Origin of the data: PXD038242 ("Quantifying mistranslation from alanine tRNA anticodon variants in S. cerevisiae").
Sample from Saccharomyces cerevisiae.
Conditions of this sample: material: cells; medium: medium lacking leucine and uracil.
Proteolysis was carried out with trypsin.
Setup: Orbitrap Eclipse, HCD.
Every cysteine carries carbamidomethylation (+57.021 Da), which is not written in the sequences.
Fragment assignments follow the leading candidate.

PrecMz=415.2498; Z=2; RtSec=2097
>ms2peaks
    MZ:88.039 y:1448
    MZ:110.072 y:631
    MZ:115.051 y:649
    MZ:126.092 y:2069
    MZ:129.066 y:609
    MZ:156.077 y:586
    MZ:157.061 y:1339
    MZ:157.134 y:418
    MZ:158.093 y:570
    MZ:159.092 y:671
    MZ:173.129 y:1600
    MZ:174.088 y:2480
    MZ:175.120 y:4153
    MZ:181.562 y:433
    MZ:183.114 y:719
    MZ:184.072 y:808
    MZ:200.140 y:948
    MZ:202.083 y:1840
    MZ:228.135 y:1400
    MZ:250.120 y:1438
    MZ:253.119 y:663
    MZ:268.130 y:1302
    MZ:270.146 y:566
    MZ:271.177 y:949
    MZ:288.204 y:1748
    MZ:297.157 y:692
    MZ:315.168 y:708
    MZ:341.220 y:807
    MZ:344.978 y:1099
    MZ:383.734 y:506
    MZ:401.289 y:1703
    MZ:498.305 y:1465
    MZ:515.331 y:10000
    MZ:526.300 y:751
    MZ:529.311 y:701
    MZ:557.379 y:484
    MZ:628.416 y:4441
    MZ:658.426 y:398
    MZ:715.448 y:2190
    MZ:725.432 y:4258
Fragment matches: 175.120 [y1]; 288.204 [y2]; 401.289 [y3]; 515.331 [y4]; 628.416 [y5]; 715.448 [y6]; 202.083 [b2]; 315.168 [b3]; 158.093 [y1-NH3]; 271.177 [y2-NH3]; 498.305 [y4-NH3]; 184.072 [b2-H2O]; 297.157 [b3-H2O]; 174.088 [a2]; 200.140 [IN-CO internal]; 228.135 [IN internal]; 341.220 [INL internal]
Best match: NSINLIR (99%)
PTMs: none | Molecular formula: C35H64N12O11 | Calculated monoisotopic mass: 828.4818 Da | Precursor error: +4.0 ppm | Explained intensity: 61% | Cleavages seen: 6 of 6 | Protein: Epsin-3 (ENT3, P47160) | Position in protein: 111-117 | Precursor neutral mass: 828.485 Da | Order taken from the database: none